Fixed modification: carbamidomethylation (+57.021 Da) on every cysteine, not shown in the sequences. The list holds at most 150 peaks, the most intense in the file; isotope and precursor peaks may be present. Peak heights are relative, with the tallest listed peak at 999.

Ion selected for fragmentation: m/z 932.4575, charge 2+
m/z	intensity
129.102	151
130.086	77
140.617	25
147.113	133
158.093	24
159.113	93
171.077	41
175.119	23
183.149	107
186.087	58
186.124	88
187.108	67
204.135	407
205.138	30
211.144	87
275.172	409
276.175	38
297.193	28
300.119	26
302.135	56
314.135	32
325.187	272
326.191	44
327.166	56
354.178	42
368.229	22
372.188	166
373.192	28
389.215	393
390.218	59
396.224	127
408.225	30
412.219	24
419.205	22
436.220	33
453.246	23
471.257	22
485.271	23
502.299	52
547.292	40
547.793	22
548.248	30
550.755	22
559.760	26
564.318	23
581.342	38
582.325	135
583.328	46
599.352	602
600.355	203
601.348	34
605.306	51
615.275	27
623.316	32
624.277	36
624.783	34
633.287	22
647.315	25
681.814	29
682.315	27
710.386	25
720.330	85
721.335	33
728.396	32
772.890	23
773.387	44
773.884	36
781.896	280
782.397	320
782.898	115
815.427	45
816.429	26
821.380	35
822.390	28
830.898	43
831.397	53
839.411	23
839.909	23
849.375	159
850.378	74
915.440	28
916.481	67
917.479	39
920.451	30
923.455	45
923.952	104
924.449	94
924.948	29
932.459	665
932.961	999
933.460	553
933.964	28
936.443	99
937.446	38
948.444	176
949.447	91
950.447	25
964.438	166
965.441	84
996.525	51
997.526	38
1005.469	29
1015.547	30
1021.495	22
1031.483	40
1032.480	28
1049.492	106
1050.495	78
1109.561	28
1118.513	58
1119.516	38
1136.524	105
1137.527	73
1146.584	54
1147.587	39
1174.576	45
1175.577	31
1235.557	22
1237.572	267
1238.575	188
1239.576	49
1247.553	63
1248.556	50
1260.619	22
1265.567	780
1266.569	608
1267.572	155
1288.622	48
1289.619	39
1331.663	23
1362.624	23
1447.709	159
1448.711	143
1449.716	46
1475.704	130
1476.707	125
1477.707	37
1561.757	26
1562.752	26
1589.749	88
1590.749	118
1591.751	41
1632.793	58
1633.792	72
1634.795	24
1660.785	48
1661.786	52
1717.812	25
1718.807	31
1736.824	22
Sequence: SVDFRDEVTSEPLNAGK
Reliability: almost certain
Mods: none
Molecular formula: C79H126N22O30
Error: -0.3 ppm
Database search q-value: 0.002
Protein: Cartilage intermediate layer protein 1 (CILP, O75339)
Measured neutral mass: 1862.900 Da
Peptide ends: one end was not made by the enzyme
Order not shown by the fragments: S1-V2, F4-R5
Peak labels:
| m/z | ion |
|---|---|
| 129.102 | y1-H2O |
| 130.086 | y1-NH3 |
| 147.113 | y1 |
| 158.093 | int. NA-CO |
| 159.113 | a2 |
| 183.149 | int. PL-CO |
| 186.087 | int. NA |
| 186.124 | y2-H2O |
| 187.108 | b2 |
| 204.135 | y2 |
| 205.138 | y2 iso1 |
| 211.144 | int. PL |
| 275.172 | y3 |
| 276.175 | y3 iso1 |
| 302.135 | b3 |
| 314.135 | int. SEP |
| 325.187 | int. PLN |
| 326.191 | int. PLN iso1 |
| 372.188 | y4-NH3 |
| 373.192 | y4-NH3 iso1 |
| 389.215 | y4 |
| 390.218 | y4 iso1 |
| 396.224 | int. PLNA |
| 419.205 | int. DFR |
| 453.246 | int. PLNAG |
| 485.271 | y5-NH3 |
| 502.299 | y5 |
| 548.248 | int. FRDE |
| 559.760 | b10-H2O++ |
| 582.325 | y6-NH3 |
| 583.328 | y6-NH3 iso1 |
| 599.352 | y6 |
| 600.355 | y6 iso1 |
| 605.306 | b5 |
| 624.277 | b11-H2O++ |
| 624.783 | b11-H2O++ iso1 |
| 633.287 | b11++ |
| 681.814 | b12++ |
| 682.315 | b12++ iso1 |
| 710.386 | y7-H2O |
| 720.330 | b6 |
| 721.335 | b6 iso1 |
| 728.396 | y7 |
| 772.890 | y14-H2O++ |
| 773.387 | y14-NH3++ |
| 773.884 | y14-NH3++ iso1 |
| 781.896 | y14++ |
| 782.397 | y14++ iso1 |
| 782.898 | y14++ iso2 |
| 815.427 | y8 |
| 816.429 | y8 iso1 |
| 821.380 | a7 |
| 822.390 | a7 iso1 |
| 830.898 | b15++ |
| 831.397 | b15++ iso1 |
| 839.411 | y15++ |
| 839.909 | y15++ iso1 |
| 849.375 | b7 |
| 850.378 | b7 iso1 |
| 916.481 | y9 |
| 917.479 | y9 iso1 |
| 920.451 | a8 |
| 923.455 | precursor-H2O++ |
| 923.952 | precursor-NH3++ |
| 924.449 | precursor-NH3++ iso1 |
| 924.948 | precursor-NH3++ iso2 |
| 932.459 | precursor++ |
| 932.961 | precursor++ iso1 |
| 933.460 | precursor++ iso2 |
| 933.964 | precursor++ iso3 |
| 948.444 | b8 |
| 949.447 | b8 iso1 |
| 950.447 | b8 iso2 |
| 1015.547 | y10 |
| 1021.495 | a9 |
| 1031.483 | b9-H2O |
| 1032.480 | b9-H2O iso1 |
| 1049.492 | b9 |
| 1050.495 | b9 iso1 |
| 1118.513 | b10-H2O |
| 1119.516 | b10-H2O iso1 |
| 1136.524 | b10 |
| 1137.527 | b10 iso1 |
| 1237.572 | a11 |
| 1238.575 | a11 iso1 |
| 1239.576 | a11 iso2 |
| 1247.553 | b11-H2O |
| 1248.556 | b11-H2O iso1 |
| 1265.567 | b11 |
| 1266.569 | b11 iso1 |
| 1267.572 | b11 iso2 |
| 1362.624 | b12 |
| 1447.709 | a13 |
| 1448.711 | a13 iso1 |
| 1449.716 | a13 iso2 |
| 1475.704 | b13 |
| 1476.707 | b13 iso1 |
| 1477.707 | b13 iso2 |
| 1561.757 | a14 |
| 1562.752 | a14 iso1 |
| 1589.749 | b14 |
| 1590.749 | b14 iso1 |
| 1591.751 | b14 iso2 |
| 1632.793 | a15 |
| 1633.792 | a15 iso1 |
| 1634.795 | a15 iso2 |
| 1660.785 | b15 |
| 1661.786 | b15 iso1 |
| 1717.812 | b16 |
| 1718.807 | b16 iso1 |

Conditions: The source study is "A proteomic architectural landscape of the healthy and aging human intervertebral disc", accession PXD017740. The sample comes from Homo sapiens. Sample conditions: material: intervertebral disc; extract: 4M guanidine hydrochloride extract, tryptic peptides; fraction: high pH reversed-phase fraction 2. The digestion used trypsin. Fragmentation was carried out by HCD, with Orbitrap Fusion Lumos as the instrument.